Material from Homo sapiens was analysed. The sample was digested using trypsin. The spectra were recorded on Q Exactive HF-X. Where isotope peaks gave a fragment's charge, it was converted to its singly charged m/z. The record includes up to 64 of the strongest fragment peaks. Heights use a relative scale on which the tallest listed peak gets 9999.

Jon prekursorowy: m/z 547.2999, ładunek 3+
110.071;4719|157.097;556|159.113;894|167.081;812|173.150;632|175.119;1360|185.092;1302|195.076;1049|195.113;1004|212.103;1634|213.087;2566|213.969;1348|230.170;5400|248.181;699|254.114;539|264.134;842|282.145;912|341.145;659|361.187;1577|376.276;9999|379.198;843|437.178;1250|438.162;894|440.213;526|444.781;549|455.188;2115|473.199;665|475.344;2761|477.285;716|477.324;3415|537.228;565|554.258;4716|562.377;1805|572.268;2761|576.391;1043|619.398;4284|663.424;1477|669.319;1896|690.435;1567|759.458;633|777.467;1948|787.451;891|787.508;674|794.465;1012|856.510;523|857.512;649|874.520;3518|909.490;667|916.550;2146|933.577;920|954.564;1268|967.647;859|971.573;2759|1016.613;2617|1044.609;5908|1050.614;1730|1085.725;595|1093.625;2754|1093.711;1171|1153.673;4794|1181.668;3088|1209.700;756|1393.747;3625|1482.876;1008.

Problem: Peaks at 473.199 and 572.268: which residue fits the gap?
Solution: The gap is 99.069, which matches valine (V), residue mass 99.068.

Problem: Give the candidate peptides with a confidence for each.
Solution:
#1 NPSSSVPPPSAGSVK(+229.16) (confident, 99%)

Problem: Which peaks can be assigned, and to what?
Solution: y(1) = 376.276 | intact tag = 230.170 | b(6)-H2O = 554.258 | y(4) = 619.398 | y(7) = 874.520 | y(2) = 475.344 | b(6) = 572.268 | y(8) = 971.573 | b(5)-H2O = 455.188 | y(6) = 777.467 | b(7) = 669.319 | y(3) = 562.377 | y(9)-H2O = 1050.614 | b(2) = 212.103 | y(5) = 690.435 | PS internal = 185.092 | b(2)-NH3 = 195.076 | PP internal = 195.113 | PPS internal = 282.145 | PPPS internal = 379.198 | PPS-H2O internal = 264.134 | PS-H2O internal = 167.081 | y(8)-H2O^2 = 477.285 | b(5) = 473.199 | y(6)-H2O = 759.458 | PS-CO internal = 157.097 | y(7)-H2O = 856.510

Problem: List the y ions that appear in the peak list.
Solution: y1, y2, y3, y4, y5, y6, y7 and y8.

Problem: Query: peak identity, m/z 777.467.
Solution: m/z 777.467 is y(6): the last 6 residues (SAGSVK), charge 1+.

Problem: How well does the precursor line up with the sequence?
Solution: We calculate m/z 547.2999, so the error is -0.1 ppm.